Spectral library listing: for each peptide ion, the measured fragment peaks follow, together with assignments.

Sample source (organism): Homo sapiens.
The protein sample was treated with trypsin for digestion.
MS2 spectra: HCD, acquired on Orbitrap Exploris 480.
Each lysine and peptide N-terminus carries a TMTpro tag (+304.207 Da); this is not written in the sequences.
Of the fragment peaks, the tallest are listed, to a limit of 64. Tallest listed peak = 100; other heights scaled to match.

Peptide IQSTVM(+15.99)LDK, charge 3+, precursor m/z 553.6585
110.07[16%]
153.07[6%]
161.09[3%]
166.05[4%]
166.09[13%]
169.13[8%]
171.08[3%]
195.65[9%]
201.12[3%] int. TV
224.14[4%]
230.17[10%]
233.13[25%] int. M(+15.99)L-CO
233.18[3%]
247.11[7%] int. VM(+15.99)
259.68[4%]
261.13[8%] int. M(+15.99)L
273.68[26%]
305.21[16%] whole tag
308.19[14%]
321.21[25%]
323.22[3%]
333.21[5%]
335.71[3%]
344.72[5%]
345.21[7%]
349.71[38%]
358.72[23%]
376.15[5%] int. M(+15.99)LD
381.74[11%] y4-CH4SO 2+
385.25[20%]
388.29[11%]
390.30[7%] a1
399.24[5%]
408.25[14%]
413.73[5%] y4 2+
418.30[49%] b1
431.27[3%]
435.32[7%]
451.32[63%] y1
501.32[5%]
532.33[11%] precursor-CH4SO 3+
546.36[41%] b2
548.34[3%] y2-H2O
565.34[3%]
566.34[100%] y2
613.87[5%]
614.37[5%]
615.38[20%] b3-H2O
633.39[23%] b3
679.43[60%] y3
689.41[9%]
698.41[4%]
706.44[10%] a4
716.42[60%] b4-H2O
734.43[60%] b4
762.47[30%] y4-CH4SO
805.51[7%] a5
815.49[11%] b5-H2O
826.46[20%] y4
833.50[26%] b5
861.53[3%] y5-CH4SO
916.54[4%] b6-CH4SO
978.54[6%]
980.54[8%] b6
Conf.: very high, 99%

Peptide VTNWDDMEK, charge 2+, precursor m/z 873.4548
174.15[3%]
179.17[2%]
230.17[38%]
232.18[6%]
233.18[9%]
248.19[3%]
305.21[34%] whole tag
321.21[12%]
376.29[29%] a1
388.29[8%]
404.28[77%] b1
451.32[45%] y1
461.30[4%]
505.33[19%] b2
522.36[3%]
562.35[3%] y2-H2O
580.36[20%] y2
591.38[3%] a3
601.36[3%] b3-H2O
619.37[29%] b3
640.41[5%]
711.40[52%] y3
777.46[11%] a4
805.45[14%] b4
826.43[38%] y4
851.44[4%]
855.93[3%]
864.45[18%] precursor-H2O 2+
864.94[22%] precursor-NH3 2+
903.45[2%] b5-NH3
920.48[40%] b5
941.45[30%] y5
1035.50[52%] b6
1113.46[2%]
1127.53[21%] y6
1140.47[2%]
1166.54[15%] b7
1182.48[3%]
1186.50[2%]
1187.50[4%]
1224.55[4%] y7-NH3
1241.58[19%] y7
1267.59[4%] a8
1295.59[29%] b8
1313.59[7%]
1324.61[4%] y8-H2O
1342.62[48%] y8
1435.66[2%]
1441.69[13%]
1498.73[3%]
1513.72[4%]
1516.74[19%]
1555.74[2%]
1567.74[7%]
1570.75[7%]
1571.75[7%]
1572.76[14%]
1584.76[16%]
1585.76[58%]
1587.77[34%]
1588.77[41%]
1589.78[49%]
1590.78[100%]
1618.77[2%]
Conf.: very high, 99%

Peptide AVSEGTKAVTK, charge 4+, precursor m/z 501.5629
141.07[9%]
143.12[7%]
168.10[5%]
169.06[5%]
194.65[15%]
199.07[10%] int. SE-H2O
217.08[9%] int. SE
230.17[10%]
252.10[4%]
270.11[3%]
272.67[6%]
273.19[3%]
276.69[5%] y2 2+
281.18[4%]
287.19[4%]
305.21[49%] whole tag
321.21[23%]
323.22[5%]
337.19[9%]
348.26[5%] a1
357.14[3%]
374.71[4%]
376.25[33%] b1
388.29[57%]
395.26[3%]
402.23[3%]
405.31[7%]
407.22[4%]
412.59[8%]
412.92[10%]
416.23[7%]
421.92[4%]
422.26[7%]
447.32[4%] a2
451.32[35%] y1
475.32[54%] b2
492.80[7%]
504.35[5%] int. KA
516.35[9%]
534.36[7%] a3
544.34[25%] b3-H2O
552.37[100%] y2
562.35[33%] b3
573.37[8%] int. GTK-H2O
577.89[6%] y5 2+
591.38[6%] int. GTK
627.39[5%]
632.38[4%] b7-H2O 2+
632.88[5%] b7-H2O 2+ isotope
641.39[24%] b7 2+
641.89[27%] b7 2+ isotope
651.43[16%] y3
662.42[4%] int. GTKA
662.91[5%]
663.40[8%] a4
668.40[4%]
673.38[3%] b4-H2O
676.90[26%] b8 2+
677.40[33%] b8 2+ isotope
691.39[17%] b4
722.47[11%] y4
748.41[12%] b5
831.45[3%] b6-H2O
848.48[5%]
Conf.: very high, 99%